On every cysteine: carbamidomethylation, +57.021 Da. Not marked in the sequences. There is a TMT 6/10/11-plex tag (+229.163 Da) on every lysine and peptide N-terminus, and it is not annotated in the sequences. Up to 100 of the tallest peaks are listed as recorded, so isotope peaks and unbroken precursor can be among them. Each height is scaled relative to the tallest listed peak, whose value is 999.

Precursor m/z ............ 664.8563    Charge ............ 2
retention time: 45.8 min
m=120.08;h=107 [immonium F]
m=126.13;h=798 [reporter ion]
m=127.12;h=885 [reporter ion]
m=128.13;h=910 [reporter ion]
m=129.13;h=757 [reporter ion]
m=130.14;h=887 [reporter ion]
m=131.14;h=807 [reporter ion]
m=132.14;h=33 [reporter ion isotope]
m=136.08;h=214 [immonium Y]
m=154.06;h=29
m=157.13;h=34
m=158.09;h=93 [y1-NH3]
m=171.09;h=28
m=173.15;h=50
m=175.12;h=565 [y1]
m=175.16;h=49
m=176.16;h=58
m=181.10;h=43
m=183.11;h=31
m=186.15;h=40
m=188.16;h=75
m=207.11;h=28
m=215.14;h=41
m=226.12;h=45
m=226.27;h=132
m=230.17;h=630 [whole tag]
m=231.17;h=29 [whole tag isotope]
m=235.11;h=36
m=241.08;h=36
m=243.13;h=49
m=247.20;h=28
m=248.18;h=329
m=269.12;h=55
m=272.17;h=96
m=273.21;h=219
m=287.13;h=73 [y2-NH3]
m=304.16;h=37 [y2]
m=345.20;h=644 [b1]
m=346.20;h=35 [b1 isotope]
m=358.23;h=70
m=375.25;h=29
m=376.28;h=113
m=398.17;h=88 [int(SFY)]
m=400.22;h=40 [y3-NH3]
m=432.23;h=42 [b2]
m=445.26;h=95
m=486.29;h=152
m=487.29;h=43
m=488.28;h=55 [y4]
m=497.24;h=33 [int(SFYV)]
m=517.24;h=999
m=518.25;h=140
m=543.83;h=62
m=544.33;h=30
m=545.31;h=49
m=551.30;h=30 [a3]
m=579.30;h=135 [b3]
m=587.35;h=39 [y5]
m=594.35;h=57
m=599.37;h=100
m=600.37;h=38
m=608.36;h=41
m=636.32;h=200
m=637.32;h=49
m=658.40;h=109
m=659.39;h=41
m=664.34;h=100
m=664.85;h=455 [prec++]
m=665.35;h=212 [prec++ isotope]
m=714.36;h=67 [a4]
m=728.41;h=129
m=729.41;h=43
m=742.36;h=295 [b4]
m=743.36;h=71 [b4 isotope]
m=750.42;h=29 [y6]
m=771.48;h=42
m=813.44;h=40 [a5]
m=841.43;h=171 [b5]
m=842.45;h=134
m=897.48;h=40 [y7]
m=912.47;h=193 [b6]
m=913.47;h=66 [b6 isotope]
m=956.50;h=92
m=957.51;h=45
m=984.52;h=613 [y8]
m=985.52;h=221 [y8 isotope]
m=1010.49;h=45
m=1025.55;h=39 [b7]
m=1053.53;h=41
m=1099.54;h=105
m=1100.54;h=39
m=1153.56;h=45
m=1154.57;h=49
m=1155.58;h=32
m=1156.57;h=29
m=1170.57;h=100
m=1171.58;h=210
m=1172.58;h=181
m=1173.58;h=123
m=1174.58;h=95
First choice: N(deam)SFYVALER, secure, 99%
PTMs: deamidation on N1 | Elemental formula: C58[13C]4H94N13[15N]O18 | Calculated mass: 1327.6975 Da | Precursor mass error: +0.4 ppm | Backbone bonds with an ion: 8 of 8 | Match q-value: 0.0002 | Source protein: Guanine nucleotide exchange factor MSS4 (RABIF, P47224) | Protein positions: 111-119 | Order taken from the database: none

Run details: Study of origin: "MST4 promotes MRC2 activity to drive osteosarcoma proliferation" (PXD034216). Taxonomy: Homo sapiens. The sample: strain: SaOS-2; material: osteosarcoma cells; tmt mix: MST4 overexpression and empty vector control, three replicates each. Enzyme: trypsin. Measured on Orbitrap Fusion (HCD).